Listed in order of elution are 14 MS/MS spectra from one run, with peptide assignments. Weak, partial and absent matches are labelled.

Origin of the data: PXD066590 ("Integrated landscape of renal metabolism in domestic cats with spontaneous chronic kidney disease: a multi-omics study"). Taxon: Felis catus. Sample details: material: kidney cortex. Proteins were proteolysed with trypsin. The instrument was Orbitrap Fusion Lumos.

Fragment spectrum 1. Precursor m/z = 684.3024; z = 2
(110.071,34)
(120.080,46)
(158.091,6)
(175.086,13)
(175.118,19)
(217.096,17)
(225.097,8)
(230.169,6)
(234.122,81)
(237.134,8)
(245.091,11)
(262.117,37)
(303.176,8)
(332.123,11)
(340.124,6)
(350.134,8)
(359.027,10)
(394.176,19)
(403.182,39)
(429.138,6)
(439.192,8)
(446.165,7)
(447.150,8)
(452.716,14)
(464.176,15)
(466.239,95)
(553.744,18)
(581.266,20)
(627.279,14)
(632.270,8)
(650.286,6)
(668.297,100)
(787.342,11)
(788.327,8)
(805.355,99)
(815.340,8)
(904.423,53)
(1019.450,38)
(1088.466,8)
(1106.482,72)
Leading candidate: NFSDVHSDYGAR
How sure: very high, 99%
Calculated mass: 1366.5902 Da
Bond coverage: 10 of 11
Peak identities:
- imm. H, 110.071
- imm. F, 120.080
- y1-NH3, 158.091
- y1, 175.118
- internal-HS, 225.097
- a2, 234.122
- internal-VH, 237.134
- b2-NH3, 245.091
- b2, 262.117
- y3, 303.176
- b3-NH3, 332.123
- internal-HSD, 340.124
- internal-FSD, 350.134
- y7²⁺, 403.182
- internal-SDVH, 439.192
- b4-H2O, 446.165
- b4-NH3, 447.150
- y8²⁺, 452.716
- b4, 464.176
- y4, 466.239
- y10²⁺, 553.744
- y5, 581.266
- y11²⁺, 627.279
- y6-H2O, 650.286
- y6, 668.297
- y7-NH3, 788.327
- y7, 805.355
- y8, 904.423
- y9, 1019.450
- y10-H2O, 1088.466
- y10, 1106.482

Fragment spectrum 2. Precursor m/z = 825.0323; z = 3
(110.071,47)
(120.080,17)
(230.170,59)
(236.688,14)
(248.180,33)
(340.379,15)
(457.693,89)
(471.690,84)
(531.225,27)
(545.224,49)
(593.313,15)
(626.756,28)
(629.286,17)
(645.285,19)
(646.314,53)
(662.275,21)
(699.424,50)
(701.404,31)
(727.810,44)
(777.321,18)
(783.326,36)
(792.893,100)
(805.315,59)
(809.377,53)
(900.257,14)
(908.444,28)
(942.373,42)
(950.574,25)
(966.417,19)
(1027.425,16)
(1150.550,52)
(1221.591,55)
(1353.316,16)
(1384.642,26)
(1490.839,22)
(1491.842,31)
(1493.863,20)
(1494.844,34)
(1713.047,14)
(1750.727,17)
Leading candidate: TREEEC[+57.0215]HFYAGGQVYPGETSR
How sure: high, 90%
Calculated mass: 2472.0764 Da
Bond coverage: 9 of 20
Peak identities:
- imm. H, 110.071
- imm. F, 120.080
- b7²⁺, 471.690
- b8²⁺, 545.224
- b9²⁺, 626.756
- y6-NH3, 629.286
- b5, 645.285
- y6, 646.314
- b10²⁺, 662.275
- a6, 777.321
- b13²⁺, 783.326
- b6, 805.315
- y7, 809.377
- y8, 908.444
- b7, 942.373
- y11, 1150.550
- y12, 1221.591
- y13, 1384.642

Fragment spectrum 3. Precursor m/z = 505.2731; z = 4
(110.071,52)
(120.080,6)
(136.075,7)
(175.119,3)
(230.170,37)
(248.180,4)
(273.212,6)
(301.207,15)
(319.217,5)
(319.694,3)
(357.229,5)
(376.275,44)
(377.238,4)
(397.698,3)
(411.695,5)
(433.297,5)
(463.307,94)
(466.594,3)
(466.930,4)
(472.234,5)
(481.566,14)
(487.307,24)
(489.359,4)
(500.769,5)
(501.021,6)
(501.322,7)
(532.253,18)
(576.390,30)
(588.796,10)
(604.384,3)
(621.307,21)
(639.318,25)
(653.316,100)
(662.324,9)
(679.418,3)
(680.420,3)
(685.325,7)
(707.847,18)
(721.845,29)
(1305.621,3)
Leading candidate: [+229.1629]-FEDGNRN[+0.9840]LEHLSK[+229.1629]
How sure: low, 60%
Competing matches: [+229.1629]-FEDGN[+0.9840]RNLEHLSK[+229.1629] [very low, 35%]
Peak identities, assuming the first:
- imm. H, 110.071
- imm. F, 120.080
- intact tag, 230.170
- y4²⁺, 357.229
- y1, 376.275
- b1, 377.238
- y2, 463.307
- y10³⁺, 466.594
- y10³⁺ isotope, 466.930
- b10³⁺, 481.566
- precursor-H2O⁴⁺, 500.769
- precursor-NH3⁴⁺, 501.021
- b7²⁺, 532.253
- y3, 576.390
- b8²⁺, 588.796
- b3, 621.307
- b9²⁺, 653.316
- b10²⁺, 721.845
- b9, 1305.621

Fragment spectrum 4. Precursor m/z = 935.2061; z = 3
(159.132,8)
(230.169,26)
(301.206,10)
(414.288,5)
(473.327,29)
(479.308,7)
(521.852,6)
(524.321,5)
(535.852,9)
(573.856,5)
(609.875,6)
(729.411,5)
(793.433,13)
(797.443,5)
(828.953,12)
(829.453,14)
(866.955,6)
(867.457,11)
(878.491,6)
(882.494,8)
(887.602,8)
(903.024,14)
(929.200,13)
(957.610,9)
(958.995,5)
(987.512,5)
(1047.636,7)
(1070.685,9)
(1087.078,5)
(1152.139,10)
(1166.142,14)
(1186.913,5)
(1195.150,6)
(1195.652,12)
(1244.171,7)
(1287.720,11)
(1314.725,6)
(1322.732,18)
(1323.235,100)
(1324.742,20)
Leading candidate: [+229.1629]-AIGEK[+229.1629]LPEC[+57.0215]EAVC[+57.0215]GK[+229.1629]PK[+229.1629] at M+1
How sure: very high, 99%
Calculated mass: 2801.5955 Da
Bond coverage: 9 of 16
Peak identities:
- intact tag, 230.169
- b1, 301.206
- b2, 414.288
- y2, 473.327
- b5²⁺, 479.308
- y5²⁺, 524.321
- b6²⁺, 535.852
- y6²⁺, 573.856
- b10²⁺, 793.433
- b11²⁺, 828.953
- b11²⁺ isotope, 829.453
- y11²⁺, 866.955
- y11²⁺ isotope, 867.457
- b12²⁺, 878.491
- y4, 887.602
- precursor-NH3³⁺, 929.200
- b5, 957.610
- y5, 1047.636
- b6, 1070.685
- y15²⁺, 1195.150
- y15²⁺ isotope, 1195.652

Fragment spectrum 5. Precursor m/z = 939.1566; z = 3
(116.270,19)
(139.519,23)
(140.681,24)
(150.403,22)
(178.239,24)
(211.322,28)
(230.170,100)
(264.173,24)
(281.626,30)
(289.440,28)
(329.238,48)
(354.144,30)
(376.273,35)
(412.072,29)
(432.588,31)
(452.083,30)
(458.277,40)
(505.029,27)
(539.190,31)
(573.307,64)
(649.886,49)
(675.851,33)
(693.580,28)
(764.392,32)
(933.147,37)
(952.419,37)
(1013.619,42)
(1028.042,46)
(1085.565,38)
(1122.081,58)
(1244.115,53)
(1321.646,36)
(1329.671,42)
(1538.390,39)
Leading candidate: [+229.1629]-VEDSTPSAGEAQDREPEAGLLGK[+229.1629] at M+1
How sure: high, 85%
Competing matches: none of these [very low, 15%]
Calculated mass: 2813.4449 Da
Bond coverage: 6 of 22
Peak identities:
- intact tag, 230.170
- b1, 329.238
- y1, 376.273
- b2, 458.277
- b3, 573.307
- y10²⁺, 649.886
- precursor-NH3³⁺, 933.147
- y8, 1013.619

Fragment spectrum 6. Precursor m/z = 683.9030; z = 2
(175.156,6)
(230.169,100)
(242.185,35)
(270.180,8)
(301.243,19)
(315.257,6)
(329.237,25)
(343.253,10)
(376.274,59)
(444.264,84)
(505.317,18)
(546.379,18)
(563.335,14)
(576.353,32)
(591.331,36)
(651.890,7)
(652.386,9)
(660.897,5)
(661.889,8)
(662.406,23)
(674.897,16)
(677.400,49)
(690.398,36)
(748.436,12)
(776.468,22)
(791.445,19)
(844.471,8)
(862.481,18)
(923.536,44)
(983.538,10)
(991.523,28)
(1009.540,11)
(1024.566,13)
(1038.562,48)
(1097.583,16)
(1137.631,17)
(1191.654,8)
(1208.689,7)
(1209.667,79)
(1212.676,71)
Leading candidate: [+229.1629]-VDFVTAEK[+229.1629]
How sure: very high, 99%
Calculated mass: 1365.7910 Da
Bond coverage: 7 of 7
Peak identities:
- intact tag, 230.169
- a1, 301.243
- b1, 329.237
- y1, 376.274
- b2, 444.264
- y2, 505.317
- a3, 563.335
- y3, 576.353
- b3, 591.331
- a4, 662.406
- precursor-H2O²⁺, 674.897
- y4, 677.400
- b4, 690.398
- y5, 776.468
- b5, 791.445
- b6-H2O, 844.471
- b6, 862.481
- y6, 923.536
- b7, 991.523
- y7, 1038.562

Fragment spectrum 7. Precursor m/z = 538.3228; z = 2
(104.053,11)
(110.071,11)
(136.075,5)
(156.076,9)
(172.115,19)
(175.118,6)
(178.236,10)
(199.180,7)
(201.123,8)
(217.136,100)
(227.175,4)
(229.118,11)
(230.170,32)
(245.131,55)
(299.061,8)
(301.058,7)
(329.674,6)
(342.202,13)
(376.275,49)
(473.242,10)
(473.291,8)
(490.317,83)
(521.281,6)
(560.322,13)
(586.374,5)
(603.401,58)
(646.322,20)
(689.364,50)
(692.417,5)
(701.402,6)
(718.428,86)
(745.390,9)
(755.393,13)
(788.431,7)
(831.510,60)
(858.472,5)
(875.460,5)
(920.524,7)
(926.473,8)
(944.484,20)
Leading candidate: MLLDLNK[+229.1629]
How sure: very high, 99%
Calculated mass: 1074.6310 Da
Bond coverage: 5 of 6
Peak identities:
- imm. M, 104.053
- internal-LL-CO, 199.180
- internal-LD-CO, 201.123
- a2, 217.136
- internal-LL, 227.175
- internal-LD, 229.118
- intact tag, 230.170
- b2, 245.131
- internal-LLD, 342.202
- y1, 376.275
- b4, 473.242
- y2-NH3, 473.291
- y2, 490.317
- y3-NH3, 586.374
- y3, 603.401
- y4-NH3, 701.402
- y4, 718.428
- y5, 831.510

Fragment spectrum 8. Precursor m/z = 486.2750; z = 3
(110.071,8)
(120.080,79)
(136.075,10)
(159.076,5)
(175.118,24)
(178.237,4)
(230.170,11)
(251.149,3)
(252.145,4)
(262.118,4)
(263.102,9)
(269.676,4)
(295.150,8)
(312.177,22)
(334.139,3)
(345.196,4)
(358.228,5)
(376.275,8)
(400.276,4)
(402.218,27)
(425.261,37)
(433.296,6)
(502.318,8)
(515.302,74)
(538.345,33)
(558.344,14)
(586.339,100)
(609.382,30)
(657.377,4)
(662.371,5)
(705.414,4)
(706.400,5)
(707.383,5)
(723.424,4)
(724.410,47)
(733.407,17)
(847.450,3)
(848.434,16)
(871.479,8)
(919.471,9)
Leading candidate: [+229.1629]-DGLAFN[+0.9840]ALIHR
How sure: very high, 99%
Calculated mass: 1455.8037 Da
Bond coverage: 10 of 10
Peak identities:
- imm. H, 110.071
- imm. F, 120.080
- y1, 175.118
- intact tag, 230.170
- internal-IH, 251.149
- internal-FN[+0.9840], 263.102
- y4²⁺, 269.676
- y2-NH3, 295.150
- y2, 312.177
- internal-AFN[+0.9840], 334.139
- b1, 345.196
- b2, 402.218
- y3, 425.261
- b3, 515.302
- y4, 538.345
- a4, 558.344
- b4, 586.339
- y5, 609.382
- a5, 705.414
- y6-NH3, 707.383
- y6, 724.410
- b5, 733.407
- b6, 848.434
- y7, 871.479
- b7, 919.471

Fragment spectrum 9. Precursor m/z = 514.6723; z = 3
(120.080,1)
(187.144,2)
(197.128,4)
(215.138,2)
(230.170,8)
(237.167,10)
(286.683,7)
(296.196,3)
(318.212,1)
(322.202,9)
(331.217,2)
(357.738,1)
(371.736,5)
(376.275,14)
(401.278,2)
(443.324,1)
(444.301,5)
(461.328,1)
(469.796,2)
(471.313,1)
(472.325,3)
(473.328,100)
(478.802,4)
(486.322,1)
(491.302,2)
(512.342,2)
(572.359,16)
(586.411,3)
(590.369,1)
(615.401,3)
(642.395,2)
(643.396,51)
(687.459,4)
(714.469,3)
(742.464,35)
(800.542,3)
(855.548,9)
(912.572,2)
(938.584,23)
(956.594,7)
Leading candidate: [+229.1629]-AATVVARGPLK[+229.1629] at M+1
How sure: very low, 30%
Competing matches: none of these [moderate, 70%]
Peak identities:
- intact tag, 230.170
- y1, 376.275
- y2-NH3, 472.325
- b4, 572.359
- y3, 586.411
- a6, 714.469
- b6, 742.464

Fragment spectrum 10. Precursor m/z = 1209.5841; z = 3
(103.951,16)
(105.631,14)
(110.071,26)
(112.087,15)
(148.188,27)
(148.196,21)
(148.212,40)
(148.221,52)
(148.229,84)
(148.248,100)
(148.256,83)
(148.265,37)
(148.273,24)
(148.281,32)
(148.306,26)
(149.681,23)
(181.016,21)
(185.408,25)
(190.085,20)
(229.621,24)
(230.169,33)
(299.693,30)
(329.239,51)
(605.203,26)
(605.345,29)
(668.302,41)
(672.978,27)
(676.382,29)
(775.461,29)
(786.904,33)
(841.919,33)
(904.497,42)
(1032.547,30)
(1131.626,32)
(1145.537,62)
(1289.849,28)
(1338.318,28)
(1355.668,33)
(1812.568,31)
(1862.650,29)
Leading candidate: [+229.1629]-VFEAVEQVSDHTQSPEEEPIPADQLQASC[+57.0215]R at M+1
How sure: high, 90%
Calculated mass: 3624.7205 Da
Bond coverage: 9 of 29
Peak identities:
- imm. H, 110.071
- imm. R-NH3, 112.087
- intact tag, 230.169
- b1, 329.239
- b3, 605.345
- b4, 676.382
- b5, 775.461
- b13-NH3²⁺, 841.919
- b6, 904.497
- b7, 1032.547
- b8, 1131.626
- y10, 1145.537
- y12, 1355.668

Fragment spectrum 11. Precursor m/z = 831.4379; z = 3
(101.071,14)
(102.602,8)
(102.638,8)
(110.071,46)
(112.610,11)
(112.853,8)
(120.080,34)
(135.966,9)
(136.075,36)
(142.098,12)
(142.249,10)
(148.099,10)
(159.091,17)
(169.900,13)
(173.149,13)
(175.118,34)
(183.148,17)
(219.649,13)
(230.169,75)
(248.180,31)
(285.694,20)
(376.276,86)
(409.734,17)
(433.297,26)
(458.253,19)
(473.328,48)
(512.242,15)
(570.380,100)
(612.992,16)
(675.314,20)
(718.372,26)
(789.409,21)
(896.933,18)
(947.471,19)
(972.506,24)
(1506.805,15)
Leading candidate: [+229.1629]-NNPYTQQQN[+0.9840]GTFWLPPK[+229.1629]
How sure: low, 60%
Competing matches: none of these [low, 40%]
Peak identities:
- imm. Q, 101.071
- imm. F, 120.080
- imm. Y, 136.075
- imm. W, 159.091
- intact tag, 230.169
- y3²⁺, 285.694
- y1, 376.276
- b2, 458.253
- y2, 473.328
- y3, 570.380
- b4, 718.372
- b6, 947.471

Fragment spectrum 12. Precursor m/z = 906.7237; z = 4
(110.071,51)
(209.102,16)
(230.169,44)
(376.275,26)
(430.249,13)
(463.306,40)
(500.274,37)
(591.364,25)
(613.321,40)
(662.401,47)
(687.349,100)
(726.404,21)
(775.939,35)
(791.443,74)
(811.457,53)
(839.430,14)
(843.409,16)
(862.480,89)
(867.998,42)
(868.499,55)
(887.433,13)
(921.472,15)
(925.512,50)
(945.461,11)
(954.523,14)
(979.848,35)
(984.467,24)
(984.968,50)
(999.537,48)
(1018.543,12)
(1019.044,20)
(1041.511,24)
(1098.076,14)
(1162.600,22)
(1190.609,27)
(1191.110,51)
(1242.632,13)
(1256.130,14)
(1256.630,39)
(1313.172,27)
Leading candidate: [+229.1629]-AEAADLRPGDIIVAIN[+0.9840]GESAEGMLHAEAQSK[+229.1629] at M+1
How sure: high, 90%
Calculated mass: 3621.8714 Da
Bond coverage: 18 of 30
Peak identities:
- imm. H, 110.071
- internal-HA, 209.102
- intact tag, 230.169
- y1, 376.275
- b2, 430.249
- y2, 463.306
- y7²⁺, 500.274
- y3, 591.364
- b10²⁺, 613.321
- y4, 662.401
- b5, 687.349
- b12²⁺, 726.404
- b13²⁺, 775.939
- y5, 791.443
- b14²⁺, 811.457
- y6, 862.480
- b15²⁺, 867.998
- b15²⁺ isotope, 868.499
- y15²⁺, 887.433
- b16²⁺, 925.512
- y7, 999.537
- b18²⁺, 1018.543
- b18²⁺ isotope, 1019.044
- b22²⁺, 1190.609
- y21-NH3²⁺, 1191.110
- b23²⁺, 1256.130
- b23²⁺ isotope, 1256.630

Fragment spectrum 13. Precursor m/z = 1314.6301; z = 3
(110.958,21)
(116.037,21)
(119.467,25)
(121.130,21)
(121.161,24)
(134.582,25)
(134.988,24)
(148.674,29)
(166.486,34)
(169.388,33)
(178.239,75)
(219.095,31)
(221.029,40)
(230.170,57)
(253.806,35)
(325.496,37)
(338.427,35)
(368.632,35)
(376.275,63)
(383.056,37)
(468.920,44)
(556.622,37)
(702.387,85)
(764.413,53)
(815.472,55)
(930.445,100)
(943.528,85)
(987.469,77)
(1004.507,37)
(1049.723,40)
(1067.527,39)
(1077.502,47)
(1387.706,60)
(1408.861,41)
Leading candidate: [+229.1629]-LTEELQTVEN[+0.9840]GYHDNPTLEVMETSSEMQEK[+229.1629] at M+1
How sure: high, 90%
Calculated mass: 3939.8647 Da
Bond coverage: 9 of 29
Peak identities:
- intact tag, 230.170
- y1, 376.275
- b4, 702.387
- y4, 764.413
- b5, 815.472
- b14²⁺, 930.445
- b6, 943.528
- b15²⁺, 987.469
- y7, 1067.527
- b17-H2O²⁺, 1077.502
- b10, 1387.706

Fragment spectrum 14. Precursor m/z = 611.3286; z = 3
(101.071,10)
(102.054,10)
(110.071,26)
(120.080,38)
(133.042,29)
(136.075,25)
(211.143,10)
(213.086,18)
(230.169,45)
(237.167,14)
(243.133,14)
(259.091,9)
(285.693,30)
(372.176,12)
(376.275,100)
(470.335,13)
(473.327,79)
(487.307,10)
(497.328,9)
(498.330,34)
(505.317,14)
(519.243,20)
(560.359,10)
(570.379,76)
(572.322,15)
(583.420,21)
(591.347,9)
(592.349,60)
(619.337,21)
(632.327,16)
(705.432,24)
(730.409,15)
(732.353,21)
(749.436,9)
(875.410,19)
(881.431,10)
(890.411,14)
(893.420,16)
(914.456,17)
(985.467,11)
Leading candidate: IEEFLEEVLC[+57.0215]PPK[+229.1629]
How sure: very high, 99%
Calculated mass: 1830.9640 Da
Bond coverage: 9 of 12
Peak identities:
- imm. E, 102.054
- imm. F, 120.080
- imm. C(cam), 133.042
- intact tag, 230.169
- y2²⁺, 237.167
- b2, 243.133
- internal-EE, 259.091
- y3²⁺, 285.693
- b3, 372.176
- y1, 376.275
- y2, 473.327
- b4, 519.243
- y3, 570.379
- b5, 632.327
- y4, 730.409
- b7, 890.411